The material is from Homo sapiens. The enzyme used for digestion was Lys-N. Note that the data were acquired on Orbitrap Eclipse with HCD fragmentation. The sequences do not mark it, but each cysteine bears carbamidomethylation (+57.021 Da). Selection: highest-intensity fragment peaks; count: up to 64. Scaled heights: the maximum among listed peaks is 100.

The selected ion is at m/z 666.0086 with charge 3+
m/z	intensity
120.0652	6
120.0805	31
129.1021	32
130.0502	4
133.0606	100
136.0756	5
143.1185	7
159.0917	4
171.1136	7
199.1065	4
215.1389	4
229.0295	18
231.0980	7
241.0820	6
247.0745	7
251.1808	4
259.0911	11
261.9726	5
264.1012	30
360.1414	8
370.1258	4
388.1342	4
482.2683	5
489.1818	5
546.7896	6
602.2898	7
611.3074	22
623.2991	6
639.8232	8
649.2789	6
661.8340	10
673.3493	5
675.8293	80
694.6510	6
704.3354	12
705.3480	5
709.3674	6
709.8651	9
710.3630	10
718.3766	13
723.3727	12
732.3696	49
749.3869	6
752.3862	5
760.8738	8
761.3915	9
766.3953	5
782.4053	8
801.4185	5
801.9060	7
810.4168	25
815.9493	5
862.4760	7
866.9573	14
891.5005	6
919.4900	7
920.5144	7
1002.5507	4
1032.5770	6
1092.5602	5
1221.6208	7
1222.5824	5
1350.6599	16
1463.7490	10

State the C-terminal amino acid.
N, that is, asparagine.

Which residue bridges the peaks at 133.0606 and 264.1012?
gap=131.0406; residue=methionine (M); residue mass=131.0405

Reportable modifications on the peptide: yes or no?
No modifications to list.

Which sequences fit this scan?
KFRSETITEEELVGLMN - confident

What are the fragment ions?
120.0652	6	?
120.0805	31	Imm-F
129.1021	32	?
130.0502	4	?
133.0606	100	y(1)
136.0756	5	?
143.1185	7	internal GL-CO
159.0917	4	?
171.1136	7	internal GL
199.1065	4	?
215.1389	4	internal TI
229.0295	18	?
231.0980	7	internal ET
241.0820	6	internal EE-H2O
247.0745	7	y(2)-NH3
251.1808	4	?
259.0911	11	internal EE
261.9726	5	?
264.1012	30	y(2)
360.1414	8	internal TEE
370.1258	4	internal EEE-H2O
388.1342	4	internal EEE
482.2683	5	b(8)++
489.1818	5	internal TEEE
546.7896	6	b(9)++
602.2898	7	?
611.3074	22	b(10)++
623.2991	6	?
639.8232	8	?
649.2789	6	?
661.8340	10	?
673.3493	5	?
675.8293	80	b(11)++
694.6510	6	?
704.3354	12	?
705.3480	5	?
709.3674	6	?
709.8651	9	?
710.3630	10	?
718.3766	13	?
723.3727	12	b(12)-H2O++
732.3696	49	b(12)++
749.3869	6	b(6)
752.3862	5	?
760.8738	8	?
761.3915	9	?
766.3953	5	?
782.4053	8	?
801.4185	5	b(14)-H2O++
801.9060	7	b(14)-NH3++
810.4168	25	b(14)++
815.9493	5	?
862.4760	7	b(7)
866.9573	14	b(15)++
891.5005	6	?
919.4900	7	?
920.5144	7	?
1002.5507	4	?
1032.5770	6	?
1092.5602	5	b(9)
1221.6208	7	b(10)
1222.5824	5	?
1350.6599	16	b(11)
1463.7490	10	b(12)

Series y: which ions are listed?
y1 and y2.

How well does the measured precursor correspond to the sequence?
The error is +2.8 ppm relative to the theoretical m/z of 666.0067.